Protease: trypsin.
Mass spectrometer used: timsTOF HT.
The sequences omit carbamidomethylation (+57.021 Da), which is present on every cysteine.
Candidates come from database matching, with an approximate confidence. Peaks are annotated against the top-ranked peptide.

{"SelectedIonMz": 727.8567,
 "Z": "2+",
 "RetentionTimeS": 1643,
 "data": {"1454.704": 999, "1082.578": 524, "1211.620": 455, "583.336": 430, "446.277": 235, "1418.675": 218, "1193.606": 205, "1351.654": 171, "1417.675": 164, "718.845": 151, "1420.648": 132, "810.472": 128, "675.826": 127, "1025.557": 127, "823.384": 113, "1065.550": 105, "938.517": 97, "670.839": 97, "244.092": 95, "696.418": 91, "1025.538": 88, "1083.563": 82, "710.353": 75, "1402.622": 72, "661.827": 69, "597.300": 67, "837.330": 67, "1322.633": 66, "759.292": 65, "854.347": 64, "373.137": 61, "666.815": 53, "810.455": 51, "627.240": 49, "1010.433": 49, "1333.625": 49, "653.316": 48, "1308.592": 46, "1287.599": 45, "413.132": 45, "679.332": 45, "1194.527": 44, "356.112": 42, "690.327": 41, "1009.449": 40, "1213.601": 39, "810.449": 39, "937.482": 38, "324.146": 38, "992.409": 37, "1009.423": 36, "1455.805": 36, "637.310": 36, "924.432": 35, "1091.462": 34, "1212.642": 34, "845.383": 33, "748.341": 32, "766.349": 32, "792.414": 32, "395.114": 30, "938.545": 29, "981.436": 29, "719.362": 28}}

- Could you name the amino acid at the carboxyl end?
  Lysine (K).

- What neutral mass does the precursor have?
  Mass (neutral) 1453.699 Da, computed as (m/z − 1.00728) × 2.

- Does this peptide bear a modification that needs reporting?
  No, none.

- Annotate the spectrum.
  446.277 (y3), 583.336 (y4), 696.418 (y5), 810.455 (y6), 938.517 (y7), 1025.557 (y8), 1082.578 (y9), 1211.620 (y10), 670.839 (y11(2+)), 244.092 (b2), 373.137 (b3), 759.292 (b7), 1009.423 (b9), 1308.592 (b11), 1065.550 (y9-NH3), 1193.606 (y10-H2O), 597.300 (y10-H2O(2+)), 1322.633 (y11-H2O), 661.827 (y11-H2O(2+)), 356.112 (b3-NH3), 413.132 (b4-NH3), 627.240 (b6-H2O), 992.409 (b9-NH3), 981.436 (a9), 718.845 (precursor-H2O(2+)), 1454.704 (precursor), 324.146 (internal HW)

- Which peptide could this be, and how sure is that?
    NEEGSQNIHWIK	very high, 99%

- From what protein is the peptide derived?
  M1 family peptidase (D1632_02925, A0A3M7LHB6), residues 106 to 117.